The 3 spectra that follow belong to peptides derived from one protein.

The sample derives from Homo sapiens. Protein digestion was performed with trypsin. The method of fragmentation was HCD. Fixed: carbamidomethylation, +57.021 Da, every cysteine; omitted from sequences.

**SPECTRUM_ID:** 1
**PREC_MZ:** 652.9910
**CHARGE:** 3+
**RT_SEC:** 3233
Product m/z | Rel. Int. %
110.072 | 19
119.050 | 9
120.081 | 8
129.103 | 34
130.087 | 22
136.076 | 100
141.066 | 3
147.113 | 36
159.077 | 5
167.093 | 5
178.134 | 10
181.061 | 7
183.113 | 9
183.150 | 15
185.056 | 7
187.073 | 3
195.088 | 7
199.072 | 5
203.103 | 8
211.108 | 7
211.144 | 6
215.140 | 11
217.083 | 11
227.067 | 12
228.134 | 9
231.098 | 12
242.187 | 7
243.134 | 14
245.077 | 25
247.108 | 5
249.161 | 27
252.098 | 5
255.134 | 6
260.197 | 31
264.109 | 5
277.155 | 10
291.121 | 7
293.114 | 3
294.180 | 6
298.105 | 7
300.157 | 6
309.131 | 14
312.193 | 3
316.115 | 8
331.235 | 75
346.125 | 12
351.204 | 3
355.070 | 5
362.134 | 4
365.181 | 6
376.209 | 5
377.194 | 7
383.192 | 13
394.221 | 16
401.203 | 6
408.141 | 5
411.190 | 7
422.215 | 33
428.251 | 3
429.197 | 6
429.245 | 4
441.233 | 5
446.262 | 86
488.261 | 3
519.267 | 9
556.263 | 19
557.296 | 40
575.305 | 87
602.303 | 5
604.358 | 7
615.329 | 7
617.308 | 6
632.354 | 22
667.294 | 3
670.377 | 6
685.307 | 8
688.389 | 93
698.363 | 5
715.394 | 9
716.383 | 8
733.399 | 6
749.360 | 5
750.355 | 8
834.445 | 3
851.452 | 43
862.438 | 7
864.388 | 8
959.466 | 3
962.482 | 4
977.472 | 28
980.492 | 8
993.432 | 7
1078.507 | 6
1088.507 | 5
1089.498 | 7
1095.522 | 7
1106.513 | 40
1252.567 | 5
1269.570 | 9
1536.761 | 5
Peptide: LNGHPITEDEYLEN(+0.98)ALK, confident
Peak annotations:
m/z 147.113: y1
m/z 260.197: y2
m/z 331.235: y3
m/z 446.262: y4
m/z 575.305: y5
m/z 688.389: y6
m/z 851.452: y7
m/z 980.492: y8
m/z 1095.522: y9
m/z 228.134: b2
m/z 422.215: b4
m/z 519.267: b5
m/z 632.354: b6
m/z 733.399: b7
m/z 862.438: b8
m/z 977.472: b9
m/z 1106.513: b10
m/z 1269.570: b11
m/z 129.103: y1-H2O
m/z 130.087: y1-NH3
m/z 242.187: y2-H2O
m/z 428.251: y4-H2O
m/z 557.296: y5-H2O
m/z 670.377: y6-H2O
m/z 962.482: y8-H2O
m/z 211.108: b2-NH3
m/z 615.329: b6-NH3
m/z 715.394: b7-H2O
m/z 959.466: b9-H2O
m/z 1088.507: b10-H2O
m/z 394.221: a4
m/z 604.358: a6
m/z 834.445: a8
m/z 159.077: int. N(+0.98)A-CO
m/z 167.093: int. GH-CO
m/z 183.150: int. PI-CO
m/z 187.073: int. N(+0.98)A
m/z 195.088: int. GH
m/z 203.103: int. TE-CO
m/z 211.144: int. PI
m/z 215.140: int. IT
m/z 217.083: int. ED-CO
m/z 227.067: int. ED-H2O
m/z 231.098: int. TE
m/z 243.134: int. LE
m/z 245.077: int. ED
m/z 249.161: int. YL-CO
m/z 277.155: int. YL
m/z 293.114: int. EY
m/z 294.180: int. PIT-H2O
m/z 298.105: int. EN(+0.98)A-H2O
m/z 300.157: int. N(+0.98)AL
m/z 309.131: int. NGH
m/z 312.193: int. PIT
m/z 316.115: int. EN(+0.98)A
m/z 346.125: int. TED
m/z 408.141: int. DEY
m/z 429.197: int. LEN(+0.98)A
m/z 441.233: int. PITE
m/z 556.263: int. PITED
m/z 685.307: int. PITEDE
m/z 110.072: imm. H
m/z 136.076: imm. Y

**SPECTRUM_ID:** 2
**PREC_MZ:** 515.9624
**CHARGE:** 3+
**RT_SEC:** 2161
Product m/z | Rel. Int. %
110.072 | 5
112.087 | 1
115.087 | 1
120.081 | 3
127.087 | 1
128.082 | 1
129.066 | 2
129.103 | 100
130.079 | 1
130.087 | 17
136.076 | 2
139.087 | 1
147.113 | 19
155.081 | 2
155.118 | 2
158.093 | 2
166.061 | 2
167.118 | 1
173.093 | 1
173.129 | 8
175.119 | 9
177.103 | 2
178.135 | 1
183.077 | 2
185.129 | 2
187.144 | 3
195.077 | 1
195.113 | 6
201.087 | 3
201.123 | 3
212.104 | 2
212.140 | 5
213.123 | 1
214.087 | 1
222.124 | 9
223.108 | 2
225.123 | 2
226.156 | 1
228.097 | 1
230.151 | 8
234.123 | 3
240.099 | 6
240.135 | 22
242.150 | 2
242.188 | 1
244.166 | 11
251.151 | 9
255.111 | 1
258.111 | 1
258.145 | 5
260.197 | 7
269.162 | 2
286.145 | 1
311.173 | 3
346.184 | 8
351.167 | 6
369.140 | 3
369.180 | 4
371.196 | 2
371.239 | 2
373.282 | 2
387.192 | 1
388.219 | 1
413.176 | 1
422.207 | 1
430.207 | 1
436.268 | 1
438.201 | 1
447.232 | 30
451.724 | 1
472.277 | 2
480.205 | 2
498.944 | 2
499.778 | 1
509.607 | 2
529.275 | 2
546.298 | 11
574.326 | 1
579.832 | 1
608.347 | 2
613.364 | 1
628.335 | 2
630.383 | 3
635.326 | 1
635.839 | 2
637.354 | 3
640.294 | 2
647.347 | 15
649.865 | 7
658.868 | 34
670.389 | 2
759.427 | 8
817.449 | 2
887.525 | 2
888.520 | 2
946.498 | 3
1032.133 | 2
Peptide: TKTLREGITVTGNR, confident
Peak annotations:
m/z 175.119: y1
m/z 346.184: y3
m/z 447.232: y4
m/z 546.298: y5
m/z 647.347: y6
m/z 817.449: y8
m/z 946.498: y9
m/z 608.347: y11++
m/z 658.868: y12++
m/z 230.151: b2
m/z 158.093: y1-NH3
m/z 430.207: y4-NH3
m/z 529.275: y5-NH3
m/z 649.865: y12-H2O++
m/z 212.140: b2-H2O
m/z 213.123: b2-NH3
m/z 240.135: int. VTG-H2O
m/z 258.145: int. VTG
m/z 371.239: int. TLR
m/z 112.087: imm. R-NH3

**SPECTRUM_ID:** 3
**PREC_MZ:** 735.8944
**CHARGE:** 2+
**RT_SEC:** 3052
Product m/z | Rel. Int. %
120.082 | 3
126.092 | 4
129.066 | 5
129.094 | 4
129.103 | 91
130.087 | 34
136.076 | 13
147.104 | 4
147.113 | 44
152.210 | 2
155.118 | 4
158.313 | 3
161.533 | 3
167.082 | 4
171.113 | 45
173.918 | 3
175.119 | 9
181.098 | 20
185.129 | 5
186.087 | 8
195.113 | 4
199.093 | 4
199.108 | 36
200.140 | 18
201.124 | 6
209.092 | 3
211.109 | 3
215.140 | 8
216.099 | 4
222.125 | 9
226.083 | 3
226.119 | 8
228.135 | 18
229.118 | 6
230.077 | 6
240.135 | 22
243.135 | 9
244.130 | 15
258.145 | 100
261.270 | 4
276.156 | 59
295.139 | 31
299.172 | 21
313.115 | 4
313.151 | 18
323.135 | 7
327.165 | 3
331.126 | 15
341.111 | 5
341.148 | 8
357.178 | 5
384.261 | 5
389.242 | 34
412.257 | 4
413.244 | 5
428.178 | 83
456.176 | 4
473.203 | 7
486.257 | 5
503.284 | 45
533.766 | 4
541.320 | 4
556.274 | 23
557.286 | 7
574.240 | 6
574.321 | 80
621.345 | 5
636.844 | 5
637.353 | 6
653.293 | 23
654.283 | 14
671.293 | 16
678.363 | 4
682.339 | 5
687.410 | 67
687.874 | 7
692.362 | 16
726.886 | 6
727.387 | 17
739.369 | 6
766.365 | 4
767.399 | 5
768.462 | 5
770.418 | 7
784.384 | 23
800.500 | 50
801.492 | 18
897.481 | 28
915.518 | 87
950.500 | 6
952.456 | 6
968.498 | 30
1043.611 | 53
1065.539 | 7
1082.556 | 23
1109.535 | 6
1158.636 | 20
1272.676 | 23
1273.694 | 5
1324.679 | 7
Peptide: PTNDKDLLANIEK, confident
Peak annotations:
m/z 147.113: y1
m/z 276.156: y2
m/z 389.242: y3
m/z 503.284: y4
m/z 574.321: y5
m/z 687.410: y6
m/z 915.518: y8
m/z 1043.611: y9
m/z 1158.636: y10
m/z 1272.676: y11
m/z 636.844: y11++
m/z 199.108: b2
m/z 313.151: b3
m/z 428.178: b4
m/z 556.274: b5
m/z 671.293: b6
m/z 784.384: b7
m/z 897.481: b8
m/z 968.498: b9
m/z 1082.556: b10
m/z 1324.679: b12
m/z 129.103: y1-H2O
m/z 130.087: y1-NH3
m/z 258.145: y2-H2O
m/z 486.257: y4-NH3
m/z 678.363: y12-H2O++
m/z 181.098: b2-H2O
m/z 295.139: b3-H2O
m/z 653.293: b6-H2O
m/z 766.365: b7-H2O
m/z 950.500: b9-H2O
m/z 171.113: a2
m/z 726.886: precursor-H2O++
m/z 727.387: precursor-NH3++
m/z 185.129: int. LA
m/z 186.087: int. AN
m/z 200.140: int. NI-CO
m/z 201.124: int. DL-CO
m/z 215.140: int. IE-CO
m/z 216.099: int. TN
m/z 228.135: int. NI
m/z 229.118: int. DL
m/z 230.077: int. ND
m/z 243.135: int. IE
m/z 244.130: int. DK
m/z 299.172: int. LAN
m/z 313.115: int. TND-H2O
m/z 331.126: int. TND
m/z 357.178: int. NIE
m/z 412.257: int. LLAN
m/z 473.203: int. NDKD

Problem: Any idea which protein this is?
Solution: Guanylate-binding protein 6 (GBP6, Q6ZN66).

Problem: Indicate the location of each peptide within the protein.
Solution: LNGHPITEDEYLENALK (189-205), PTNDKDLLANIEK (239-251), TKTLREGITVTGNR (278-291).

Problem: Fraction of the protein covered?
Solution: They account for 44 of the protein's 633 residues (7%).